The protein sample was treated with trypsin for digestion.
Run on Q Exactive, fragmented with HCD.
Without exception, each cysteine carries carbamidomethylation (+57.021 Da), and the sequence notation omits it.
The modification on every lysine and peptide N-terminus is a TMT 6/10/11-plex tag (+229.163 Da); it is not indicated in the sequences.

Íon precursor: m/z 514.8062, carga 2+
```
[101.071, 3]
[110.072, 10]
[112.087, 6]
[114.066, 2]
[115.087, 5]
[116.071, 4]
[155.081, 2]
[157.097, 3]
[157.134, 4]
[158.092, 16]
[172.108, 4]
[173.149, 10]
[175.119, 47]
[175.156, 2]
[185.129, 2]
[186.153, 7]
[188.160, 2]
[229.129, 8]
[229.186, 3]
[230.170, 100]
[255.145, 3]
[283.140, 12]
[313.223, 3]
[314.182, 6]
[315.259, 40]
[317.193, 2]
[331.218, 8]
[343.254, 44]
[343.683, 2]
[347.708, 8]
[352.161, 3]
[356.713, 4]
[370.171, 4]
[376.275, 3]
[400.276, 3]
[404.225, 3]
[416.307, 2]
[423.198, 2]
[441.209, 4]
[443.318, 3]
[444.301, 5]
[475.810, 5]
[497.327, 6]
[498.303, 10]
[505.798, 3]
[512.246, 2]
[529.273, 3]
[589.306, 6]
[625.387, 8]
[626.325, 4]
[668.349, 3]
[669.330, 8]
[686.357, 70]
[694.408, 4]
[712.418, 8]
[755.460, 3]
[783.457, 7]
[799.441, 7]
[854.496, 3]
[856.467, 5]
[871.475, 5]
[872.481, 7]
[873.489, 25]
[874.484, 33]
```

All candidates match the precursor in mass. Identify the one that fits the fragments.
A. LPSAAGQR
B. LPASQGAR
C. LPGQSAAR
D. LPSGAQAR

C = LPGQSAAR.

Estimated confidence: 0.99
Matched peaks: 101.071 = imm Q, 112.087 = imm R-NH3, 155.081 = internal-PG, 158.092 = y1-NH3, 175.119 = y1, 229.129 = y2-NH3, 230.170 = whole tag, 283.140 = internal-PGQ, 315.259 = a1, 317.193 = y3, 343.254 = b1, 343.683 = y7(2+), 370.171 = internal-PGQS, 404.225 = y4, 441.209 = internal-PGQSA, 497.327 = b3, 505.798 = p-H2O(2+), 512.246 = internal-PGQSAA, 589.306 = y6, 625.387 = b4, 668.349 = y7-H2O, 669.330 = y7-NH3, 686.357 = y7, 694.408 = b5-H2O, 712.418 = b5, 755.460 = a6, 783.457 = b6, 854.496 = b7